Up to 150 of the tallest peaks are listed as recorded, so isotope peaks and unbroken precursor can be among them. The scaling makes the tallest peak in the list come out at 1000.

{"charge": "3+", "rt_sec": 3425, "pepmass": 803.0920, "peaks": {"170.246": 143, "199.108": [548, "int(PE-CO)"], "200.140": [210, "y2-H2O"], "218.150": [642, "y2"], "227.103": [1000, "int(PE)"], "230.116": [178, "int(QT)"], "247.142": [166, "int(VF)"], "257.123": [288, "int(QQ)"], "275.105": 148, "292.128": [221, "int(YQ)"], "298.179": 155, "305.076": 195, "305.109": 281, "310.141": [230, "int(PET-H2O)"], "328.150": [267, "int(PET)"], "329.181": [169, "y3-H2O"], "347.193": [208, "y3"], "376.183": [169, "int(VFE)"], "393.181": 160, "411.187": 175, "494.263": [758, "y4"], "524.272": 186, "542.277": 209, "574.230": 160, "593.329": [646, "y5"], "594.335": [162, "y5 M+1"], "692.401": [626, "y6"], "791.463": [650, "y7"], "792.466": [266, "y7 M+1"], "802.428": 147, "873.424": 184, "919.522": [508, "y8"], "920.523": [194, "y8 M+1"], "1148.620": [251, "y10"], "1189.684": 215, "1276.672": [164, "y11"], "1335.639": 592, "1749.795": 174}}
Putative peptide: GLPETTIYQGAQTQQVVVFEAK
How sure: fairly confident, 90%
Modified residues: none
Formula: C108H171N27O35
Error: +4.6 ppm
Share of listed intensity explained: 73%
Order not fixed by the main ion series: G1-A11, T13-Q14, A21-K22

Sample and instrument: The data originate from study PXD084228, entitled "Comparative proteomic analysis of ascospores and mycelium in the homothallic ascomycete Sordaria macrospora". The sample is from Sordaria macrospora. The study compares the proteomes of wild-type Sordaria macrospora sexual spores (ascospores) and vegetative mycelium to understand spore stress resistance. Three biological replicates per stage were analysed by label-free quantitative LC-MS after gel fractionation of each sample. Conditions of this sample: genotype: wild type; medium: SWG medium. The peptides come from proteins digested with trypsin. Measured on Q Exactive HF (HCD).